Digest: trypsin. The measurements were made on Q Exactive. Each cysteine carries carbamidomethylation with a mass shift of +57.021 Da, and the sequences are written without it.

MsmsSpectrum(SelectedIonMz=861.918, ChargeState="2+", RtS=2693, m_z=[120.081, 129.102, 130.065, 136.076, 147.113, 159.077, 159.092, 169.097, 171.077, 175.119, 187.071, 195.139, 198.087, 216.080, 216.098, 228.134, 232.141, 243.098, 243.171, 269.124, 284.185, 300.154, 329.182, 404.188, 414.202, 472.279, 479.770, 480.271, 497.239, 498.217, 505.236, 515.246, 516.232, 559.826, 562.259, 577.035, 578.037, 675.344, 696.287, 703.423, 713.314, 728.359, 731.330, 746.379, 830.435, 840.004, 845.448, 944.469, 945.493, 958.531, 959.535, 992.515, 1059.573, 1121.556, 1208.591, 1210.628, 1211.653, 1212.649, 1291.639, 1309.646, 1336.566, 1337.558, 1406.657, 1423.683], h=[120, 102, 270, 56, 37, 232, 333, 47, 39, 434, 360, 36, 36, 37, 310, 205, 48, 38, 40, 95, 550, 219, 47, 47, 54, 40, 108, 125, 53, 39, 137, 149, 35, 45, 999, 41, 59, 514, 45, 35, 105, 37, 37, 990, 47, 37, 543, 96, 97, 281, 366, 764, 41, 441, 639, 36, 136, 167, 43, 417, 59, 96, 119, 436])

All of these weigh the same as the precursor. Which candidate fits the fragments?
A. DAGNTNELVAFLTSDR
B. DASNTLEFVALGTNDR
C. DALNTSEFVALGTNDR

C fits best. Matching the b and y ions to the spectrum gives 2 for A, 11 for B and 16 for C.

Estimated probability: 99%
Assignments:
  175.119 y1
  404.188 y3
  505.236 y4
  562.259 y5
  675.344 y6
  746.379 y7
  845.448 y8
  992.515 y9
  1121.556 y10
  1208.591 y11
  1309.646 y12
  1423.683 y13
  187.071 b2
  300.154 b3
  414.202 b4
  515.246 b5
  1291.639 y12-H2O
  1406.657 y13-NH3
  497.239 b5-H2O
  498.217 b5-NH3
  713.314 b7-H2O
  159.077 a2
  198.087 NT-H2O internal
  216.098 NT internal
  228.134 LN internal
  329.182 LNT internal
  120.081 Imm-F